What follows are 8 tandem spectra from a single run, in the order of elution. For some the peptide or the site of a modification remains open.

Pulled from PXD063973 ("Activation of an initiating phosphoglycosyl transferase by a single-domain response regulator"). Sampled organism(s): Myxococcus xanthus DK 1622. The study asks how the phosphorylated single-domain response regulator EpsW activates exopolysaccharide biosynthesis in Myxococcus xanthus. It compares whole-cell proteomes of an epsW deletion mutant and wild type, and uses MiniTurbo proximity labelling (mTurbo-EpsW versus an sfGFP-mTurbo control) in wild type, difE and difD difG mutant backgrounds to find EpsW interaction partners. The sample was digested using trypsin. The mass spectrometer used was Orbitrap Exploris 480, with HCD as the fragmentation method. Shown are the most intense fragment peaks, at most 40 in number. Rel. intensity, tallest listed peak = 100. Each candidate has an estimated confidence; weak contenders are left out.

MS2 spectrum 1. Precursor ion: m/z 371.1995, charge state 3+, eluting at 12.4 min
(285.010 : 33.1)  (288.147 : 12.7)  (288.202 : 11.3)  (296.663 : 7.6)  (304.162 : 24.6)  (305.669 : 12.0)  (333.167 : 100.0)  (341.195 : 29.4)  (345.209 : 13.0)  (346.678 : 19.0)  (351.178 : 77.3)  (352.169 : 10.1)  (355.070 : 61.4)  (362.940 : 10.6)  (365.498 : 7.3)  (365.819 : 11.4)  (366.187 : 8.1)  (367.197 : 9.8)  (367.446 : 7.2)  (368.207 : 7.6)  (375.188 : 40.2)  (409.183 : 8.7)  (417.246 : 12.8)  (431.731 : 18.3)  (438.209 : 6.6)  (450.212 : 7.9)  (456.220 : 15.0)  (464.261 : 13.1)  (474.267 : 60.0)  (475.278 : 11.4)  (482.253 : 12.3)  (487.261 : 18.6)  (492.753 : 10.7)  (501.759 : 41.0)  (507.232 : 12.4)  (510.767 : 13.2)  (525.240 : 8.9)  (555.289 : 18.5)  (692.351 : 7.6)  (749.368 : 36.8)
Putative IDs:
  AQHTSLGLER (90%)
Modifications: none
Formula: C46H78N16O16
Protein match: DNA 3'-5' helicase II (HNV28_13810, A0A7Y4IIE0)
Peak assignments:
(285.010 : 33.1) [?]  (288.147 : 12.7) [?]  (288.202 : 11.3) [?]  (296.663 : 7.6) [?]  (304.162 : 24.6) [y(2)]  (305.669 : 12.0) [?]  (333.167 : 100.0) [?]  (341.195 : 29.4) [?]  (345.209 : 13.0) [?]  (346.678 : 19.0) [?]  (351.178 : 77.3) [?]  (352.169 : 10.1) [?]  (355.070 : 61.4) [?]  (362.940 : 10.6) [?]  (365.498 : 7.3) [?]  (365.819 : 11.4) [?]  (366.187 : 8.1) [?]  (367.197 : 9.8) [?]  (367.446 : 7.2) [?]  (368.207 : 7.6) [?]  (375.188 : 40.2) [?]  (409.183 : 8.7) [?]  (417.246 : 12.8) [y(3)]  (431.731 : 18.3) [?]  (438.209 : 6.6) [b(4)]  (450.212 : 7.9) [?]  (456.220 : 15.0) [?]  (464.261 : 13.1) [?]  (474.267 : 60.0) [y(4)]  (475.278 : 11.4) [?]  (482.253 : 12.3) [?]  (487.261 : 18.6) [?]  (492.753 : 10.7) [?]  (501.759 : 41.0) [?]  (507.232 : 12.4) [b(5)-H2O]  (510.767 : 13.2) [?]  (525.240 : 8.9) [b(5)]  (555.289 : 18.5) [?]  (692.351 : 7.6) [?]  (749.368 : 36.8) [?]

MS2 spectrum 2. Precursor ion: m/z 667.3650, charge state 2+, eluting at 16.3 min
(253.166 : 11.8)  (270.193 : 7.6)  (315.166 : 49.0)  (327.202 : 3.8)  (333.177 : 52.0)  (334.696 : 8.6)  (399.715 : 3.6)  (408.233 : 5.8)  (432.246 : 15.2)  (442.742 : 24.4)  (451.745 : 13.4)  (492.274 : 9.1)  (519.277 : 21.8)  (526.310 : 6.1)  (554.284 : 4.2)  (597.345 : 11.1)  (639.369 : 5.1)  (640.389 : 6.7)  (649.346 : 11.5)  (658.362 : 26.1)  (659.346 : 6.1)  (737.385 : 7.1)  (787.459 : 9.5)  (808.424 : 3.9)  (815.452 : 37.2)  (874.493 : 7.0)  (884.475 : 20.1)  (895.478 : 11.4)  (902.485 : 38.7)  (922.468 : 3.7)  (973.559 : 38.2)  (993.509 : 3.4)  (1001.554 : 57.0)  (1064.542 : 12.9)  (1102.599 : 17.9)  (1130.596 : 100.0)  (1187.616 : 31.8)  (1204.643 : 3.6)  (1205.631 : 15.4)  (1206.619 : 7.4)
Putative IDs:
  LRAANAAFSVEGK (99%)
Modifications: none
Formula: C58H96N18O18
Protein match: Biotin/lipoic acid binding domain protein (MXAN_1110, Q1DDA3)
Peak assignments:
(253.166 : 11.8) [b(2)-NH3]  (270.193 : 7.6) [b(2)]  (315.166 : 49.0) [y(3)-H2O]  (327.202 : 3.8) [?]  (333.177 : 52.0) [y(3)]  (334.696 : 8.6) [b(7)(2+)]  (399.715 : 3.6) [b(8)-NH3(2+)]  (408.233 : 5.8) [b(8)(2+)]  (432.246 : 15.2) [y(4)]  (442.742 : 24.4) [b(9)-H2O(2+)]  (451.745 : 13.4) [b(9)(2+)]  (492.274 : 9.1) [b(10)-H2O(2+)]  (519.277 : 21.8) [y(5)]  (526.310 : 6.1) [b(5)]  (554.284 : 4.2) [?]  (597.345 : 11.1) [b(6)]  (639.369 : 5.1) [?]  (640.389 : 6.7) [?]  (649.346 : 11.5) [?]  (658.362 : 26.1) [precursor-H2O(2+)]  (659.346 : 6.1) [?]  (737.385 : 7.1) [y(7)]  (787.459 : 9.5) [a(8)]  (808.424 : 3.9) [y(8)]  (815.452 : 37.2) [b(8)]  (874.493 : 7.0) [a(9)]  (884.475 : 20.1) [b(9)-H2O]  (895.478 : 11.4) [?]  (902.485 : 38.7) [b(9)]  (922.468 : 3.7) [y(9)]  (973.559 : 38.2) [a(10)]  (993.509 : 3.4) [y(10)]  (1001.554 : 57.0) [b(10)]  (1064.542 : 12.9) [y(11)]  (1102.599 : 17.9) [a(11)]  (1130.596 : 100.0) [b(11)]  (1187.616 : 31.8) [b(12)]  (1204.643 : 3.6) [?]  (1205.631 : 15.4) [?]  (1206.619 : 7.4) [?]

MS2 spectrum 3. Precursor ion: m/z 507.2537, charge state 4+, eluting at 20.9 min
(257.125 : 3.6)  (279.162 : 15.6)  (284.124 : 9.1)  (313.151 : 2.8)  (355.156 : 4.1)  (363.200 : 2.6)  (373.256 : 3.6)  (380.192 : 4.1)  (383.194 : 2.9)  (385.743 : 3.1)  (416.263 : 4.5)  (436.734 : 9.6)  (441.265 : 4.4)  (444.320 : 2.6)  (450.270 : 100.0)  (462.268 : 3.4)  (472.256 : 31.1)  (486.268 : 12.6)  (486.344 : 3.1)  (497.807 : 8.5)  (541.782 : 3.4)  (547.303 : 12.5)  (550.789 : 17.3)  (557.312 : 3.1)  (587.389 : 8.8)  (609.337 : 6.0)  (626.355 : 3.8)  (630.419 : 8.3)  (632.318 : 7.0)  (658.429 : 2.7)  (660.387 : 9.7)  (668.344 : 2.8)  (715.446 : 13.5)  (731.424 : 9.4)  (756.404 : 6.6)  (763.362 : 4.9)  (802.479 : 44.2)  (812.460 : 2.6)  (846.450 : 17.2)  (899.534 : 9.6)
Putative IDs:
  FKEASEAYEVLSDPERR (90%)
Modifications: none
Formula: C88H136N24O31
Protein match: Chaperone protein DnaJ (dnaJ, Q1DEA7)
Peak assignments:
(257.125 : 3.6) [?]  (279.162 : 15.6) [y(4)(2+)]  (284.124 : 9.1) [?]  (313.151 : 2.8) [?]  (355.156 : 4.1) [?]  (363.200 : 2.6) [?]  (373.256 : 3.6) [?]  (380.192 : 4.1) [y(6)(2+)]  (383.194 : 2.9) [?]  (385.743 : 3.1) [?]  (416.263 : 4.5) [?]  (436.734 : 9.6) [y(7)(2+)]  (441.265 : 4.4) [?]  (444.320 : 2.6) [?]  (450.270 : 100.0) [?]  (462.268 : 3.4) [?]  (472.256 : 31.1) [?]  (486.268 : 12.6) [y(8)(2+)]  (486.344 : 3.1) [?]  (497.807 : 8.5) [?]  (541.782 : 3.4) [y(9)-H2O(2+)]  (547.303 : 12.5) [?]  (550.789 : 17.3) [y(9)(2+)]  (557.312 : 3.1) [y(4)]  (587.389 : 8.8) [?]  (609.337 : 6.0) [?]  (626.355 : 3.8) [?]  (630.419 : 8.3) [?]  (632.318 : 7.0) [y(10)(2+)]  (658.429 : 2.7) [?]  (660.387 : 9.7) [?]  (668.344 : 2.8) [?]  (715.446 : 13.5) [?]  (731.424 : 9.4) [?]  (756.404 : 6.6) [?]  (763.362 : 4.9) [b(7)]  (802.479 : 44.2) [?]  (812.460 : 2.6) [?]  (846.450 : 17.2) [?]  (899.534 : 9.6) [?]
Further peaks fit a co-eluting peptide: LPSGATIVVR/2 at m/z 506.81, with y(3) at 373.26, y(4) at 486.34, y(5) at 587.39, y(6) at 658.43, y(7) at 715.45, y(8) at 802.48, y(9) at 899.53

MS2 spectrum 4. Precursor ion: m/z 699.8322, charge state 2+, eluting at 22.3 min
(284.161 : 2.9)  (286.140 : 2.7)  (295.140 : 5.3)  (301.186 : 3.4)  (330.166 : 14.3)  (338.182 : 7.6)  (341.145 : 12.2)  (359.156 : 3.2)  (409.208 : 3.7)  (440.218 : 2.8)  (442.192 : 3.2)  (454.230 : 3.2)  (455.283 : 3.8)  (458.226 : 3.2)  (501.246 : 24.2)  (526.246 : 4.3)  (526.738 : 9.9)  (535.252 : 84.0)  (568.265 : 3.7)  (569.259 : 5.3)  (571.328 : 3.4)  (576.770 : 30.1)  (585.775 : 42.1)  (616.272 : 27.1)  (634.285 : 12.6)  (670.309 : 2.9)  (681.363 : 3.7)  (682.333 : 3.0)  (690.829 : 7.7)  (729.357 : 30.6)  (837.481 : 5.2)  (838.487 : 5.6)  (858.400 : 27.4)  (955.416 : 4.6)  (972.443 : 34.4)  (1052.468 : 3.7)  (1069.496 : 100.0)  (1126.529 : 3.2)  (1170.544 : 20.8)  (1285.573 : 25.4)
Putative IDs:
  IDTPNELDYYR (99%)
Modifications: none
Formula: C62H91N15O22
Protein match: Aconitate hydratase (acnA, Q1DCK3)
Peak assignments:
(284.161 : 2.9) [?]  (286.140 : 2.7) [?]  (295.140 : 5.3) [?]  (301.186 : 3.4) [?]  (330.166 : 14.3) [b(3)]  (338.182 : 7.6) [y(2)]  (341.145 : 12.2) [PNE internal]  (359.156 : 3.2) [?]  (409.208 : 3.7) [b(4)-H2O]  (440.218 : 2.8) [?]  (442.192 : 3.2) [TPNE internal]  (454.230 : 3.2) [PNEL internal]  (455.283 : 3.8) [?]  (458.226 : 3.2) [?]  (501.246 : 24.2) [y(3)]  (526.246 : 4.3) [y(8)-H2O(2+)]  (526.738 : 9.9) [y(8)-NH3(2+)]  (535.252 : 84.0) [y(8)(2+)]  (568.265 : 3.7) [?]  (569.259 : 5.3) [PNELD internal]  (571.328 : 3.4) [?]  (576.770 : 30.1) [y(9)-H2O(2+)]  (585.775 : 42.1) [y(9)(2+)]  (616.272 : 27.1) [y(4)]  (634.285 : 12.6) [y(10)-H2O(2+)]  (670.309 : 2.9) [b(6)]  (681.363 : 3.7) [?]  (682.333 : 3.0) [?]  (690.829 : 7.7) [precursor-H2O(2+)]  (729.357 : 30.6) [y(5)]  (837.481 : 5.2) [?]  (838.487 : 5.6) [?]  (858.400 : 27.4) [y(6)]  (955.416 : 4.6) [y(7)-NH3]  (972.443 : 34.4) [y(7)]  (1052.468 : 3.7) [y(8)-NH3]  (1069.496 : 100.0) [y(8)]  (1126.529 : 3.2) [?]  (1170.544 : 20.8) [y(9)]  (1285.573 : 25.4) [y(10)]

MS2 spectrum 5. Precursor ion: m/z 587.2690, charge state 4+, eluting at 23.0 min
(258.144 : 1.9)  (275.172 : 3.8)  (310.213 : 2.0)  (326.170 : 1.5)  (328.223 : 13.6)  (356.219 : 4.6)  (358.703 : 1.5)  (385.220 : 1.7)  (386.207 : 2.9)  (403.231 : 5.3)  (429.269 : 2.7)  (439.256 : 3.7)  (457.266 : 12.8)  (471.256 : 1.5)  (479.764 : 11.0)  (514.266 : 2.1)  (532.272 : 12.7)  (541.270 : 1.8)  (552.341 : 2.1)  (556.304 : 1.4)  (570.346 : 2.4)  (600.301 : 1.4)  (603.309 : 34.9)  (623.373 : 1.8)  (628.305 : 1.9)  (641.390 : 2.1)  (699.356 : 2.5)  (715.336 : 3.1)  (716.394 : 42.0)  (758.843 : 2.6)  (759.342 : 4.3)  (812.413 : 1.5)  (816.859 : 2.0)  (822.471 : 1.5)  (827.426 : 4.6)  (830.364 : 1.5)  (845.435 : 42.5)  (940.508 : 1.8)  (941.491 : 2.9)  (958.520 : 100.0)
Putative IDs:
  AERPSSSDSDDDFDELFGTKK (90%)
Modifications: none
Formula: C98H148N26O41
Protein match: Adventurous gliding motility protein AgmX (agmX, Q1D2V2)
Peak assignments:
(258.144 : 1.9) [?]  (275.172 : 3.8) [?]  (310.213 : 2.0) [?]  (326.170 : 1.5) [?]  (328.223 : 13.6) [?]  (356.219 : 4.6) [?]  (358.703 : 1.5) [?]  (385.220 : 1.7) [?]  (386.207 : 2.9) [?]  (403.231 : 5.3) [?]  (429.269 : 2.7) [?]  (439.256 : 3.7) [?]  (457.266 : 12.8) [?]  (471.256 : 1.5) [?]  (479.764 : 11.0) [?]  (514.266 : 2.1) [?]  (532.272 : 12.7) [?]  (541.270 : 1.8) [b(5)]  (552.341 : 2.1) [?]  (556.304 : 1.4) [?]  (570.346 : 2.4) [?]  (600.301 : 1.4) [y(10)(2+)]  (603.309 : 34.9) [?]  (623.373 : 1.8) [?]  (628.305 : 1.9) [b(6)]  (641.390 : 2.1) [?]  (699.356 : 2.5) [?]  (715.336 : 3.1) [b(7)]  (716.394 : 42.0) [?]  (758.843 : 2.6) [y(13)(2+)]  (759.342 : 4.3) [y(13)(2+) M+1]  (812.413 : 1.5) [?]  (816.859 : 2.0) [?]  (822.471 : 1.5) [y(7)]  (827.426 : 4.6) [?]  (830.364 : 1.5) [b(8)]  (845.435 : 42.5) [?]  (940.508 : 1.8) [?]  (941.491 : 2.9) [?]  (958.520 : 100.0) [?]
Further peaks fit a co-eluting peptide: TILELAEQQK/2 at m/z 586.83, with y(2) at 275.17, b(3) at 328.22, y(3) at 403.23, b(4) at 457.27, y(4) at 532.27, b(5) at 570.35, y(5) at 603.31, b(6) at 641.39, y(6) at 716.39, y(7) at 845.44, y(8) at 958.52

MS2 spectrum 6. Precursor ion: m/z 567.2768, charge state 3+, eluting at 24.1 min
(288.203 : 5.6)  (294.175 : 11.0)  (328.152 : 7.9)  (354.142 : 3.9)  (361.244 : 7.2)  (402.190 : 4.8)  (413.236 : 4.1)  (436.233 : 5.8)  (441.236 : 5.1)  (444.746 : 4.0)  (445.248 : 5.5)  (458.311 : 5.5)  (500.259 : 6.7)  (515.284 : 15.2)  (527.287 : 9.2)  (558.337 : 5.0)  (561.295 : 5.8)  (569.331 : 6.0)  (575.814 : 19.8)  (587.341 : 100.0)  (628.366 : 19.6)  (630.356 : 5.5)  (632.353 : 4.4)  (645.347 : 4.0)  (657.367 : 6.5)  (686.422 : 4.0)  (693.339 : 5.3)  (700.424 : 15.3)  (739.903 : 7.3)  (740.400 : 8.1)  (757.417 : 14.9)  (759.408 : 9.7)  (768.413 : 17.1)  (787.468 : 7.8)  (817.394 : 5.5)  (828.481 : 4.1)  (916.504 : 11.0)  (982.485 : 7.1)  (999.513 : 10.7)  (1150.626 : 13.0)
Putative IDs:
  YPSEHGIVGDGWLNR (60%)
  something unlisted (40%)
Peak assignments:
(288.203 : 5.6) [?]  (294.175 : 11.0) [?]  (328.152 : 7.9) [?]  (354.142 : 3.9) [?]  (361.244 : 7.2) [?]  (402.190 : 4.8) [?]  (413.236 : 4.1) [?]  (436.233 : 5.8) [?]  (441.236 : 5.1) [?]  (444.746 : 4.0) [?]  (445.248 : 5.5) [?]  (458.311 : 5.5) [?]  (500.259 : 6.7) [?]  (515.284 : 15.2) [y(9)(2+)]  (527.287 : 9.2) [?]  (558.337 : 5.0) [?]  (561.295 : 5.8) [?]  (569.331 : 6.0) [?]  (575.814 : 19.8) [?]  (587.341 : 100.0) [?]  (628.366 : 19.6) [?]  (630.356 : 5.5) [?]  (632.353 : 4.4) [?]  (645.347 : 4.0) [y(5)]  (657.367 : 6.5) [?]  (686.422 : 4.0) [?]  (693.339 : 5.3) [?]  (700.424 : 15.3) [?]  (739.903 : 7.3) [?]  (740.400 : 8.1) [?]  (757.417 : 14.9) [?]  (759.408 : 9.7) [?]  (768.413 : 17.1) [?]  (787.468 : 7.8) [?]  (817.394 : 5.5) [y(7)]  (828.481 : 4.1) [?]  (916.504 : 11.0) [?]  (982.485 : 7.1) [?]  (999.513 : 10.7) [?]  (1150.626 : 13.0) [?]
Further peaks fit a co-eluting peptide: YGTNLPHETVEAVLR/3 at m/z 566.96, with y(2) at 288.20, y(4) at 458.31, y(6) at 686.42, y(7) at 787.47, y(8) at 916.50, y(10) at 1150.63

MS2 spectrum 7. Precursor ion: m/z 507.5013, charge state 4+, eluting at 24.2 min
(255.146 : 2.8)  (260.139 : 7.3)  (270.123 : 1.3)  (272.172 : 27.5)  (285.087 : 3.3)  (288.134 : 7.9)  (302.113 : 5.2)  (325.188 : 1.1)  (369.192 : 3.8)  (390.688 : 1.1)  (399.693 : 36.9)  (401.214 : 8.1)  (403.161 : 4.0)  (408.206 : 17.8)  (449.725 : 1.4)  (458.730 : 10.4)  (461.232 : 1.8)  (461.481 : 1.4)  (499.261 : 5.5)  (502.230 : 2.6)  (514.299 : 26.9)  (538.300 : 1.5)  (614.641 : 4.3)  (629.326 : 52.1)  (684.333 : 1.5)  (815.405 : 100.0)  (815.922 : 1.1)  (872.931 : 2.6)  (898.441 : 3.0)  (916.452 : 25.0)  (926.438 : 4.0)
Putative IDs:
  ANPDEASYRDELKPFFK (90%)
Modifications: none
Formula: C92H135N23O29
Protein match: Uncharacterized protein (MXAN_4157, Q1D4U1)
Peak assignments:
(255.146 : 2.8) [a(3)]  (260.139 : 7.3) [?]  (270.123 : 1.3) [?]  (272.172 : 27.5) [?]  (285.087 : 3.3) [?]  (288.134 : 7.9) [?]  (302.113 : 5.2) [?]  (325.188 : 1.1) [y(5)-NH3(2+)]  (369.192 : 3.8) [?]  (390.688 : 1.1) [?]  (399.693 : 36.9) [?]  (401.214 : 8.1) [?]  (403.161 : 4.0) [?]  (408.206 : 17.8) [?]  (449.725 : 1.4) [?]  (458.730 : 10.4) [?]  (461.232 : 1.8) [y(15)(4+)]  (461.481 : 1.4) [y(15)(4+) M+1]  (499.261 : 5.5) [?]  (502.230 : 2.6) [?]  (514.299 : 26.9) [?]  (538.300 : 1.5) [y(4)]  (614.641 : 4.3) [y(15)(3+)]  (629.326 : 52.1) [?]  (684.333 : 1.5) [?]  (815.405 : 100.0) [y(13)(2+)]  (815.922 : 1.1) [?]  (872.931 : 2.6) [y(14)(2+)]  (898.441 : 3.0) [?]  (916.452 : 25.0) [?]  (926.438 : 4.0) [?]
Further peaks fit a co-eluting peptide: VTWDLEPR/2 at m/z 508.26, with y(2) at 272.17, y(3) at 401.21, b(4) at 502.23, y(4) at 514.30, y(5) at 629.33, y(7) at 916.45

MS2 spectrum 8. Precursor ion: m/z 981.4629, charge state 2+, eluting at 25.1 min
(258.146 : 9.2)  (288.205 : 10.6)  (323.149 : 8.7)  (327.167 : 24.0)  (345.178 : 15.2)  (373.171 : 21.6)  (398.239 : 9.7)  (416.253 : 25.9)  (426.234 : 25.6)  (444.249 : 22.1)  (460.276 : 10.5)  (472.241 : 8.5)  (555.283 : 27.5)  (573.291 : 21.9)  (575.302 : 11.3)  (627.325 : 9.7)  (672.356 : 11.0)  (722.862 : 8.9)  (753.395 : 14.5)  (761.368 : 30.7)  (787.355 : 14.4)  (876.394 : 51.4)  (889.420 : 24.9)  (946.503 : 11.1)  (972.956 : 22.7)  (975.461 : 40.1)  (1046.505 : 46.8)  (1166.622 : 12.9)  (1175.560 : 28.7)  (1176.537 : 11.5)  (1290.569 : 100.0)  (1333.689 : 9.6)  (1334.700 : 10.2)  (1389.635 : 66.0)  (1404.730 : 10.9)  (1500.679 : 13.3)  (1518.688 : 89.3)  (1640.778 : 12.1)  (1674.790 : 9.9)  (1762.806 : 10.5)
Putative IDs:
  SLSGVEVDEAVDGEDALEK (99%)
Modifications: none
Formula: C81H132N20O36
Protein match: Sigma-54 dependent DNA-binding reponse regulator (MXAN_3811, Q1D5T0)
Peak assignments:
(258.146 : 9.2) [y(2)-H2O]  (288.205 : 10.6) [?]  (323.149 : 8.7) [?]  (327.167 : 24.0) [b(4)-H2O]  (345.178 : 15.2) [b(4)]  (373.171 : 21.6) [SGVE internal]  (398.239 : 9.7) [?]  (416.253 : 25.9) [a(5)]  (426.234 : 25.6) [b(5)-H2O]  (444.249 : 22.1) [b(5)]  (460.276 : 10.5) [y(4)]  (472.241 : 8.5) [?]  (555.283 : 27.5) [b(6)-H2O]  (573.291 : 21.9) [b(6)]  (575.302 : 11.3) [y(5)]  (627.325 : 9.7) [?]  (672.356 : 11.0) [b(7)]  (722.862 : 8.9) [?]  (753.395 : 14.5) [?]  (761.368 : 30.7) [y(7)]  (787.355 : 14.4) [?]  (876.394 : 51.4) [y(8)]  (889.420 : 24.9) [?]  (946.503 : 11.1) [?]  (972.956 : 22.7) [precursor-NH3(2+)]  (975.461 : 40.1) [y(9)]  (1046.505 : 46.8) [y(10)]  (1166.622 : 12.9) [?]  (1175.560 : 28.7) [y(11)]  (1176.537 : 11.5) [?]  (1290.569 : 100.0) [y(12)]  (1333.689 : 9.6) [?]  (1334.700 : 10.2) [?]  (1389.635 : 66.0) [y(13)]  (1404.730 : 10.9) [?]  (1500.679 : 13.3) [y(14)-H2O]  (1518.688 : 89.3) [y(14)]  (1640.778 : 12.1) [?]  (1674.790 : 9.9) [y(16)]  (1762.806 : 10.5) [?]